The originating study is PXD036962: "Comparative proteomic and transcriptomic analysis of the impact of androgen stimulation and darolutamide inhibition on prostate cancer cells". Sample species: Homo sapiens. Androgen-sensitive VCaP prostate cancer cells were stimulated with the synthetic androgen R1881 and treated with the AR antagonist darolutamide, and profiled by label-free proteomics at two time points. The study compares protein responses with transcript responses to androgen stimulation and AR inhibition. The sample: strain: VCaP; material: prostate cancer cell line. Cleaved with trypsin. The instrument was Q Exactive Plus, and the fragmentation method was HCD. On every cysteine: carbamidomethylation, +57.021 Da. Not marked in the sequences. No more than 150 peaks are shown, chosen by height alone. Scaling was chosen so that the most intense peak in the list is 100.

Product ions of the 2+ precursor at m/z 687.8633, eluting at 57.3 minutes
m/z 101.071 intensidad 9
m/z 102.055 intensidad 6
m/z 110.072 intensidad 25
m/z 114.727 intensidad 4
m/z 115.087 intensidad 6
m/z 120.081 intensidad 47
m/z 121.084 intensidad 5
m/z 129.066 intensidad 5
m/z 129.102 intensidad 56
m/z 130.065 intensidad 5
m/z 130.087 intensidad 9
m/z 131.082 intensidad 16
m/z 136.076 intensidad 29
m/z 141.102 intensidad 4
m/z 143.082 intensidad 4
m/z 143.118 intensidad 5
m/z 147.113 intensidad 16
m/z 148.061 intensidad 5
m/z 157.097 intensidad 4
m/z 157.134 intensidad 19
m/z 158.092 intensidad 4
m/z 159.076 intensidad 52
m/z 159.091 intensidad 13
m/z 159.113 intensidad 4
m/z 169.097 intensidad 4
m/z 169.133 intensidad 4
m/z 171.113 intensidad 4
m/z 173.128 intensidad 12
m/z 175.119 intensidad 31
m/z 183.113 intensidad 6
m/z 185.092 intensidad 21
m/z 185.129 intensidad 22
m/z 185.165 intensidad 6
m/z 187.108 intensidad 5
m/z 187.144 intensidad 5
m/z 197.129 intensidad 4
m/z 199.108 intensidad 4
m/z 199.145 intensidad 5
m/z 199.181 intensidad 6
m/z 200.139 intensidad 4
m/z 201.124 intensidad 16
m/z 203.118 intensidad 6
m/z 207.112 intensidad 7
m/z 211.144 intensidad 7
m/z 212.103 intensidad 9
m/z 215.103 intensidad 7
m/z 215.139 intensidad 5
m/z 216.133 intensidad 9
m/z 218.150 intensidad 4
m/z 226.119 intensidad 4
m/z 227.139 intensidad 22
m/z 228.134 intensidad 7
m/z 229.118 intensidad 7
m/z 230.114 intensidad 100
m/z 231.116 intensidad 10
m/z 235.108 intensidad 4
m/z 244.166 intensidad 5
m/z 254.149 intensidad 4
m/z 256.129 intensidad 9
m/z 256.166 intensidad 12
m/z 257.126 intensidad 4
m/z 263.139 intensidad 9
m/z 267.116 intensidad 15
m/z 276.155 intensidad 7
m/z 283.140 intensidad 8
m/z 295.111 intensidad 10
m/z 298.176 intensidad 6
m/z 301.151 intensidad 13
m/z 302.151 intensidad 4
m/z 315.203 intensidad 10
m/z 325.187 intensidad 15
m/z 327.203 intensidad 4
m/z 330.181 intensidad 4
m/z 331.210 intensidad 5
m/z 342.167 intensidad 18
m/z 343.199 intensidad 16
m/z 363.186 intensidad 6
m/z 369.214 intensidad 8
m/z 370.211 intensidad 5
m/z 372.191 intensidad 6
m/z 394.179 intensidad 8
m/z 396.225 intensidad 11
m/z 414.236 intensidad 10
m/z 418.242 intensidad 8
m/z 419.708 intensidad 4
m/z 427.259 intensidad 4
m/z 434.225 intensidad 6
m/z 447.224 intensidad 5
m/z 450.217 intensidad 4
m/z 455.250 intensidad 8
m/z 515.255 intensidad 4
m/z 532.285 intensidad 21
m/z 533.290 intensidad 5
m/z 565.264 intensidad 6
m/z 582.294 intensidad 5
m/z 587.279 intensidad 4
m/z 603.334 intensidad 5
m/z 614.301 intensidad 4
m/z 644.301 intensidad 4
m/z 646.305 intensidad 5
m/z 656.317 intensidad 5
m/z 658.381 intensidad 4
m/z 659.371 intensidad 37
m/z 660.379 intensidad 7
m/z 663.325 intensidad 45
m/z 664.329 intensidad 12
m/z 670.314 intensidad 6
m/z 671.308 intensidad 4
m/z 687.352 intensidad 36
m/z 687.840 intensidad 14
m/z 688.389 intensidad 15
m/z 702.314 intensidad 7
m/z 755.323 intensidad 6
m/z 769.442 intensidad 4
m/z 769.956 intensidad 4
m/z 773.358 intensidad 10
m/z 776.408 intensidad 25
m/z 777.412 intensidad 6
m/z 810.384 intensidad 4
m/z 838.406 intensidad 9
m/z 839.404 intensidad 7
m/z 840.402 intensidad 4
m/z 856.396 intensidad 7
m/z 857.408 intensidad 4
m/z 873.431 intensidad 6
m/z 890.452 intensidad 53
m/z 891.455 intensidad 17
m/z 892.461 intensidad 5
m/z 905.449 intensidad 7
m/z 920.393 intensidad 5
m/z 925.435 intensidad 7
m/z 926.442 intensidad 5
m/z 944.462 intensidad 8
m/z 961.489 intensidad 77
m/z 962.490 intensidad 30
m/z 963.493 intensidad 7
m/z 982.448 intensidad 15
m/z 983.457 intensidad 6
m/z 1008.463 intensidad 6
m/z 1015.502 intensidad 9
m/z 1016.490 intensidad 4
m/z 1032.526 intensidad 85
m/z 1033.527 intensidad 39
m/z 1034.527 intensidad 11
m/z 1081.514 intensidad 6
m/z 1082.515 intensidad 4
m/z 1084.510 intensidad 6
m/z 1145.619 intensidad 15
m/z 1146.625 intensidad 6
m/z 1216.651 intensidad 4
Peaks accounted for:
y1 +R	175.119
y3 +GV	331.210
y4 +S	418.242
y5 +N	532.285
y6 +M	663.325
y7 +L	776.408
y8 +N	890.452
y9 +A	961.489
y10 +A	1032.526
y11 +L	1145.619
y12 +A	1216.651
b2 +SA	159.076
b3 +A	230.114
b4 +L	343.199
b5 +A	414.236
y1-NH3	158.092
y5-NH3	515.255
y6-NH3	646.305
y8-NH3	873.431
y9-NH3	944.462
y10-NH3	1015.502
b3-H2O	212.103
b4-H2O	325.187
b5-H2O	396.225
b7-NH3	582.294
b12-NH3	1084.510
a2	131.082
a4	315.203
internal AA-CO	115.087
internal GV-CO	129.102
internal AA	143.082
internal GV	157.097
internal AL-CO	157.134
internal AL	185.129
internal NL-CO	200.139
internal NL	228.134
internal AAL	256.166
internal AAN	257.126
internal AALA	327.203
internal LAAN	370.211
b3 isotope	231.116
y5 isotope	533.290
y6 isotope	664.329
y7 isotope	777.412
y8 isotope	891.455
y8 2nd isotope	892.461
y9 isotope	962.490
y9 2nd isotope	963.493
y10 isotope	1033.527
y10 2nd isotope	1034.527
y11 isotope	1146.625
Candidates:
1) SAALAANLMNSGVR: 99%
Mass error: +2.6 ppm | From protein: 15-hydroxyprostaglandin dehydrogenase [NAD(+)] (HPGD, P15428) | Position in protein: 164-177 | Observed mass: 1373.712 Da | Residues the ladder does not order: S1-A2, G12-V13